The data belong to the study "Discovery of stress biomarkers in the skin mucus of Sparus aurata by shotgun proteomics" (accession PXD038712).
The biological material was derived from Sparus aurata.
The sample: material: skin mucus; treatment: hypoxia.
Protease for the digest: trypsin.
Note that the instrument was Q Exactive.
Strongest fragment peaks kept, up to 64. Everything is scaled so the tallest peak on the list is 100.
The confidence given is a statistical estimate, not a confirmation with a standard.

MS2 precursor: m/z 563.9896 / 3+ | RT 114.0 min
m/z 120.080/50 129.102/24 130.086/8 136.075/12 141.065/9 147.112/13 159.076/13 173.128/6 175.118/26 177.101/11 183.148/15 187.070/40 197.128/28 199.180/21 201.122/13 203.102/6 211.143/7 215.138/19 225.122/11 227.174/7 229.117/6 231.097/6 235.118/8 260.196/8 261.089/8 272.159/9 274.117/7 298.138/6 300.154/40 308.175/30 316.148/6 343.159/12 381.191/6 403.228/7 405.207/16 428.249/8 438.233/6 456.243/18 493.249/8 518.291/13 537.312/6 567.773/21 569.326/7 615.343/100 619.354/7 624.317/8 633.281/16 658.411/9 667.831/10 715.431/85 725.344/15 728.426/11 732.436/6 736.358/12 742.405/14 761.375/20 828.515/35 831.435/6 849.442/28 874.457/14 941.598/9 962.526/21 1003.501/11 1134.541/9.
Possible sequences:
1. TEPHTGLLLLPITER (prob. 99%)
Modifications: none
Chemical formula: C76H128N20O23
Matched intensity: 32%
Cleavages seen: 8 of 14
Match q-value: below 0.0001
Protein: Desmoplakin b (LOC115591463, A0A671W225)
Residues: 1922-1936
Measured neutral mass: 1688.947 Da
Assigned peaks: {"175.118": "y1", "203.102": "a2", "231.097": "b2", "272.159": "internal TGL", "300.154": "a3", "308.175": "y5^2", "405.207": "y3", "518.291": "y4", "615.343": "y5", "619.354": "internal PHTGLL", "728.426": "y6", "736.358": "b7", "831.435": "b8-H2O", "849.442": "b8", "962.526": "b9"}
Probably mixed in: GELIGGLDIIK/2 at m/z 564.34, with y1 147.112, b2 187.070, y2 260.196, y6 658.411, y7 715.431, y8 828.515, y9 941.598